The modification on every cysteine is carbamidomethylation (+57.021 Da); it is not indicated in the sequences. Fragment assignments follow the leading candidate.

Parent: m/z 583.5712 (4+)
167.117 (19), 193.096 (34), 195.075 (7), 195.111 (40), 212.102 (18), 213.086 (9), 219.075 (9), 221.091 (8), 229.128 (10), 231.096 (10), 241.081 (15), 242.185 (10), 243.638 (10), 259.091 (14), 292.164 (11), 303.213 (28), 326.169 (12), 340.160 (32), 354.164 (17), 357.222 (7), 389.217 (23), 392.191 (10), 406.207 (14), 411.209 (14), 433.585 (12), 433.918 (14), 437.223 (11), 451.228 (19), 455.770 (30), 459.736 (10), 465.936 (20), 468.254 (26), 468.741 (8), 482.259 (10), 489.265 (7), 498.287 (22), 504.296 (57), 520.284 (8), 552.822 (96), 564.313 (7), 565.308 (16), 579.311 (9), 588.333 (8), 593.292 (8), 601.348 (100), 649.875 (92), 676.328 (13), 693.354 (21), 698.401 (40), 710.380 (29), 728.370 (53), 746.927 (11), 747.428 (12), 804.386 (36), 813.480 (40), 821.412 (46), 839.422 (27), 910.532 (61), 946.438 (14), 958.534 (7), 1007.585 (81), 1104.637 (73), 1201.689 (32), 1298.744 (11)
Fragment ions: 489.265 y4+ | 588.333 y5+ | 813.480 y7+ | 910.532 y8+ | 455.770 y8++ | 1007.585 y9+ | 504.296 y9++ | 1104.637 y10+ | 552.822 y10++ | 1201.689 y11+ | 601.348 y11++ | 1298.744 y12+ | 649.875 y12++ | 433.585 y12+++ | 698.401 y13++ | 465.936 y13+++ | 746.927 y14++ | 498.287 y14+++ | 259.091 b2+ | 839.422 b7+ | 468.741 b8++ | 241.081 b2-H2O+ | 354.164 b3-H2O+ | 482.259 b4-H2O+ | 693.354 b6-H2O+ | 821.412 b7-H2O+ | 411.209 b7-H2O++ | 459.736 b8-H2O++ | 231.096 a2+ | 579.311 p-NH3++++ | 167.117 internal-PP-CO | 195.111 internal-PP | 212.102 internal-PN | 242.185 internal-IK | 292.164 internal-PPP | 340.160 internal-PNQ | 389.217 internal-PPPP | 468.254 internal-KPNQ | 433.918 y12+++ isotope | 747.428 y14++ isotope
Match: EEIKPNQPPPPPPPPKVDQVK
Posterior probability: 0.99
Modified residues: none; Molecular formula: C107H171N27O31; Calculated monoisotopic mass: 2330.2634 Da; Precursor error: -3.3 ppm; Share of listed intensity explained: 76%; Protein: TonB family protein (Fjoh_0490, A5FMP1); Position in protein: 84-104; Species: Flavobacterium johnsoniae

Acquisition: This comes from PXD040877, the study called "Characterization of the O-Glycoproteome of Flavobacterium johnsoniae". Sampled organism(s): Flavobacterium johnsoniae UW101. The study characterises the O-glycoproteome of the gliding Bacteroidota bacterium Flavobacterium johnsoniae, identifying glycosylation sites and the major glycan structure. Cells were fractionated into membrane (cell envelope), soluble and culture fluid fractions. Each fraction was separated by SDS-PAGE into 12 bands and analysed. Sample details: strain: UW101; extract: SDS-PAGE gel bands, trypsin digest. Cleavage enzyme: trypsin. The instrument used was Orbitrap Fusion Lumos.